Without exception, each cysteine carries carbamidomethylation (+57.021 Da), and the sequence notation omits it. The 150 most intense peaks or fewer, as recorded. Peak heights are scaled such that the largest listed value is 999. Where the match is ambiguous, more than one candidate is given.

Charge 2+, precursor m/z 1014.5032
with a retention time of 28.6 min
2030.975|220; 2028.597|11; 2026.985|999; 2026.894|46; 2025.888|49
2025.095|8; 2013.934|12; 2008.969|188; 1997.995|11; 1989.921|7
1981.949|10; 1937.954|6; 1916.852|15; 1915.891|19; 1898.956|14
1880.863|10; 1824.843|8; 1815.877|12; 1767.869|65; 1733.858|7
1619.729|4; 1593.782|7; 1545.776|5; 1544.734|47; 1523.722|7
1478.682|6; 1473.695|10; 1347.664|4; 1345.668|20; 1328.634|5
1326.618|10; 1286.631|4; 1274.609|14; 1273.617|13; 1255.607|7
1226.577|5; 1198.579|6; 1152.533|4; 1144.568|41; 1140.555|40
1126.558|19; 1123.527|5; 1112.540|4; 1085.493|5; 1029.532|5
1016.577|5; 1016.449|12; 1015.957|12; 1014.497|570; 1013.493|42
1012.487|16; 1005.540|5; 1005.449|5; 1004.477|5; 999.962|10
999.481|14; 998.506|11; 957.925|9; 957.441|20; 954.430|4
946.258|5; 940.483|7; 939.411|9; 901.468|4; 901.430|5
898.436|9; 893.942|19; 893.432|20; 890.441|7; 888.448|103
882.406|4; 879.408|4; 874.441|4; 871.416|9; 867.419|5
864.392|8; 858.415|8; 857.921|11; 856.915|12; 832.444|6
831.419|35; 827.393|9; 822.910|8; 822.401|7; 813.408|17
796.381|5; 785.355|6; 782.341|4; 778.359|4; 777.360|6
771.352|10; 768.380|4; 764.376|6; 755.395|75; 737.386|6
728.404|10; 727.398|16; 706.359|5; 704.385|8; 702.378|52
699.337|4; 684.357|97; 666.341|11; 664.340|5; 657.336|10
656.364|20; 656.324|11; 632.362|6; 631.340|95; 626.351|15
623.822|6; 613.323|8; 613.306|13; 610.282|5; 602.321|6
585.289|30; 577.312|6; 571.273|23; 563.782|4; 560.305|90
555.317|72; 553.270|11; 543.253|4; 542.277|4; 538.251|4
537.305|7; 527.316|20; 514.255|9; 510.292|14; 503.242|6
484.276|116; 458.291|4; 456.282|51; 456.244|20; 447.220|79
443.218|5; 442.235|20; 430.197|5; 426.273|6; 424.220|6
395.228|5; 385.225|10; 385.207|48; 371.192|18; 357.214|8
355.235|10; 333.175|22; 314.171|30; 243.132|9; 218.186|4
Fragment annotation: 333.18 (y3 +DAK) | 447.22 (y4 +N) | 560.31 (y5 +L) | 631.34 (y6 +A) | 702.38 (y7 +A) | 831.42 (y8 +E) | 888.45 (y9 +G) | 1144.57 (y11 +QQ) | 1273.62 (y12 +E) | 1473.70 (y14 +EA) | 1544.73 (y15 +A) | 893.43 (y18(2+) +GAI) | 243.13 (b2 +LE) | 371.19 (b4 +GA) | 484.28 (b5 +I) | 555.32 (b6 +A) | 684.36 (b7 +E) | 755.40 (b8 +A) | 1012.49 (b10 +EQ) | 1140.56 (b11 +Q) | 1326.62 (b13 +GE) | 430.20 (y4-NH3) | 613.32 (y6-H2O) | 813.41 (y8-H2O) | 871.42 (y9-NH3) | 998.51 (y10-H2O) | 999.48 (y10-NH3) | 1126.56 (y11-H2O) | 563.78 (y11-H2O(2+)) | 1255.61 (y12-H2O) | 1767.87 (y18-H2O) | 537.31 (b6-H2O) | 666.34 (b7-H2O) | 737.39 (b8-H2O) | 1123.53 (b11-NH3) | 456.28 (a5) | 527.32 (a6) | 656.36 (a7) | 727.40 (a8) | 1014.50 (precursor(2+)) | 314.17 (int IAE) | 385.21 (int AIAE) | 728.40 (a8+i) | 893.94 (y18(2+)+i)
Match: LEGAIAEAEQQGEAALNDAK
Posterior probability: 50%
Other contenders: LEAAVAEAEQQGEAALNDAK [35%]
Another sequence also explains some of the peaks.
Neutral mass: 2026.992 Da

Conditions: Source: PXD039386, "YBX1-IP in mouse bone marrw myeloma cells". Sample from Mus musculus. Peptides were produced with trypsin as the protease. Instrument: Q Exactive HF, CID.